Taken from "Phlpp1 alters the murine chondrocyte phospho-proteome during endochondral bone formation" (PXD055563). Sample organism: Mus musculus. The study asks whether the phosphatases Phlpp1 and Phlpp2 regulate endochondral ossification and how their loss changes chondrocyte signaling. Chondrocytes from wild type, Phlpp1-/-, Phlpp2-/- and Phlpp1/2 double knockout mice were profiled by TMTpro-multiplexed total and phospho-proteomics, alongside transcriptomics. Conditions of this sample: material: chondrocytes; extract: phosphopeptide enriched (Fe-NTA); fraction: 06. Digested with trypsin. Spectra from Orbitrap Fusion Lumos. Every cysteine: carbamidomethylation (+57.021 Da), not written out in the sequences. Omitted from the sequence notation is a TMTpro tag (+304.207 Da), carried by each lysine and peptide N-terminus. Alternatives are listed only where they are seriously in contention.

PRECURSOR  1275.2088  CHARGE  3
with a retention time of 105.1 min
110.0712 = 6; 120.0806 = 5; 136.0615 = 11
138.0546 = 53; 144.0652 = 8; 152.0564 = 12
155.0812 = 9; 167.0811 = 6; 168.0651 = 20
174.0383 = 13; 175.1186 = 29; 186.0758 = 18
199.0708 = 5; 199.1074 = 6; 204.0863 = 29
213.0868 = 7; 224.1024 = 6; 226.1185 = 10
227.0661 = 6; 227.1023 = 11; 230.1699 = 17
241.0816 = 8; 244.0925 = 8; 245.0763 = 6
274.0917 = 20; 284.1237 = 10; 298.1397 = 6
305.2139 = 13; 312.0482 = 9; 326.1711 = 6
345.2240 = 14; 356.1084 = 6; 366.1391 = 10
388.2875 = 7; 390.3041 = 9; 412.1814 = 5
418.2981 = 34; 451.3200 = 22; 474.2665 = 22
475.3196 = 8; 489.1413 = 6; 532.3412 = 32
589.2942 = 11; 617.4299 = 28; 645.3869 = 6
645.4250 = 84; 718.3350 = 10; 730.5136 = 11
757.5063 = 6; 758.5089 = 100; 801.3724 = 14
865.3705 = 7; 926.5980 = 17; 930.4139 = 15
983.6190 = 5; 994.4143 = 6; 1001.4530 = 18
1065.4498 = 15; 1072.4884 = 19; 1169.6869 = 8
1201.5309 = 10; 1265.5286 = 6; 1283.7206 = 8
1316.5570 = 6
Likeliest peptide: LGGLLPAGGENGPEAT[+79.9663]DVS[+79.9663]DEDEAAEM[+15.9949]EDEAVR
Reliability: secure
Runners-up: none
Modifications: phosphorylation on T16, phosphorylation on S19 and oxidation on M27
Calculated monoisotopic mass: 3822.6029 Da
Error: +0.4 ppm
Intensity explained: 66%
Bonds covered: 18 of 32
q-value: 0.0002
Protein: 1-phosphatidylinositol 4,5-bisphosphate phosphodiesterase delta-1 (Plcd1, Q8R3B1)
Location: 442-474
Measured neutral mass: 3822.605 Da
Order not fixed by the main ion series: P6-A7, G9-E10, G12-D22, E23-A24, A31-V32
Interpreted peaks: internal-GP = 155.0812; y1 = 175.1186; internal-PE-CO = 199.1074; internal-PAG = 226.1185; internal-DE-H2O = 227.0661; internal-PE = 227.1023; internal-EN = 244.0925; internal-DE = 245.0763; internal-GPE = 284.1237; internal-PEA = 298.1397; intact tag = 305.2139; y3 = 345.2240; a1 = 390.3041; internal-PAGGE = 412.1814; b1 = 418.2981; y4 = 474.2665; b2 = 475.3196; b3 = 532.3412; y5 = 589.2942; a4 = 617.4299; b4 = 645.4250; y6 = 718.3350; a5 = 730.5136; b5 = 758.5089; y7-CH4SO = 801.3724; y7 = 865.3705; b7 = 926.5980; y8-CH4SO = 930.4139; b8 = 983.6190; y8 = 994.4143; y9-CH4SO = 1001.4530; y9 = 1065.4498; y10-CH4SO = 1072.4884; b10 = 1169.6869; y11-CH4SO = 1201.5309; y11 = 1265.5286; b11 = 1283.7206; y12-CH4SO = 1316.5570